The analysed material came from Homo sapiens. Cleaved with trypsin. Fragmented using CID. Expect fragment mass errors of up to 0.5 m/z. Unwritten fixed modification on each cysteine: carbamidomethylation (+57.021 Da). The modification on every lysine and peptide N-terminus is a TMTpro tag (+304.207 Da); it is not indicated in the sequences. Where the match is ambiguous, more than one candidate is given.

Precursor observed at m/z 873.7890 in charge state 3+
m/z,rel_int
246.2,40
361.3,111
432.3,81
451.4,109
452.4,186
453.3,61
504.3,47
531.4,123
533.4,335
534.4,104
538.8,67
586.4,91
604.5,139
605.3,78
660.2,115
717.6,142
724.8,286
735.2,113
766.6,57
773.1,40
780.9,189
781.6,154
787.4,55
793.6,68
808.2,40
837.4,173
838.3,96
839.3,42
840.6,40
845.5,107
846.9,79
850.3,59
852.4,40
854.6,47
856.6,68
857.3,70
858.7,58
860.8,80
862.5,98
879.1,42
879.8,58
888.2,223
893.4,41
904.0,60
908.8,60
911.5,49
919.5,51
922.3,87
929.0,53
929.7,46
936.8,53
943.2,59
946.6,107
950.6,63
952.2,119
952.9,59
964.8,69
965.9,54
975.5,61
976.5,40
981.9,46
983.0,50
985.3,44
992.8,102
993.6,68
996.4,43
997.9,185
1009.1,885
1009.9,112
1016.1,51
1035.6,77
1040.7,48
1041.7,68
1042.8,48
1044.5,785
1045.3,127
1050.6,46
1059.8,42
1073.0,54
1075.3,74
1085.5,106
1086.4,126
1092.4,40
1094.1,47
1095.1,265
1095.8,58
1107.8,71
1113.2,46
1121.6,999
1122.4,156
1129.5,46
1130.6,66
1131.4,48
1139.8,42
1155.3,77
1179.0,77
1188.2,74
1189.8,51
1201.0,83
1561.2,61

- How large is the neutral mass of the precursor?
  2618.345 Da. Working: subtract the proton mass 1.00728 from the m/z, then multiply by 3.

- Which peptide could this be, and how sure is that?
  1. FPEDGPELEEILTQLATADAR (confidence 99%)

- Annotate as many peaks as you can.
  246.2 y2, 361.3 y3, 432.3 y4, 452.4 b1, 453.3 b1 isotope, 531.4 b2-H2O, 533.4 y5, 534.4 y5 isotope, 586.4 y6-H2O, 604.5 y6, 660.2 b9++, 717.6 y7, 724.8 b10++, 780.9 b11++, 793.6 b4, 837.4 y15++ or b12++, 845.5 y8, 879.1 b13-H2O++, 888.2 b13++, 946.6 y9, 952.2 b14++, 1041.7 y10-H2O, 1042.8 y10-H2O isotope, 1044.5 b16++, 1059.8 y10, 1189.8 b8

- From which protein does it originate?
  Dipeptidyl peptidase 3 (DPP3, Q9NY33), residues 704 to 724.

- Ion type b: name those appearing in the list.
  b1, b4, b8, b9, b10, b11, b13, b14 and b16.

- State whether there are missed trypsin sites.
  No missed sites.